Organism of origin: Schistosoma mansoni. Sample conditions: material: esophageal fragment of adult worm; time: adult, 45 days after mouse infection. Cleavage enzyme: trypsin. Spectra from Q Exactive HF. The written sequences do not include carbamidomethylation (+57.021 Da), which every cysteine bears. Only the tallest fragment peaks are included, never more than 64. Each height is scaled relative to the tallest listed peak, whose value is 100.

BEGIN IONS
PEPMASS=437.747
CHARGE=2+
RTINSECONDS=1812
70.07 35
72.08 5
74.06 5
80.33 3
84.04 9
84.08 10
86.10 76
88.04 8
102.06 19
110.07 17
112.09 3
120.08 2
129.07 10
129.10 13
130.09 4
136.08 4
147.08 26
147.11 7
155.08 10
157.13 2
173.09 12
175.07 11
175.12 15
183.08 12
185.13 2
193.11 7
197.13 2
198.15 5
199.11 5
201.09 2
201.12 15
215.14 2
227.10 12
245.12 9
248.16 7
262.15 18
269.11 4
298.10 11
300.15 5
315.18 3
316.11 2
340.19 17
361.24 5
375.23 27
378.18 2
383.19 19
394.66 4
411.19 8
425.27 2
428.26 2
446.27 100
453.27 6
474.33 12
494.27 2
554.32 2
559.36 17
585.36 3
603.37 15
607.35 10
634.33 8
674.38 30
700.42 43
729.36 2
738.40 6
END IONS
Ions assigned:
86.10 → immonium L/I
700.42 → y6
70.07 → immonium P
147.08 → a2
102.06 → immonium E
340.19 → PEL internal
603.37 → y5
129.10 → y1-H2O
474.33 → y4
175.07 → b2
84.08 → immonium K-NH3
84.04 → immonium E-H2O
147.11 → y1
248.16 → y2
453.27 → PELL internal
361.24 → y3
74.06 → immonium T
130.09 → y1-NH3
585.36 → y5-H2O
554.32 → PELLT internal
Leading candidate: SSPELLTK
Confidence: 0.99
Modifications: none | Molecular formula: C38H67N9O14 | Backbone bonds with an ion: 6 of 7 | Protein: Erythrocyte membrane protein, putative (A0A5K4F7L8) | Order taken from the database: none
Another precursor seems to contribute: EADIAISR, 2+, precursor 437.73. Ions: y1 175.12, b2 201.09, y2 262.15, b3 316.11, y3 375.23, y4 446.27, y5 559.36, y6 674.38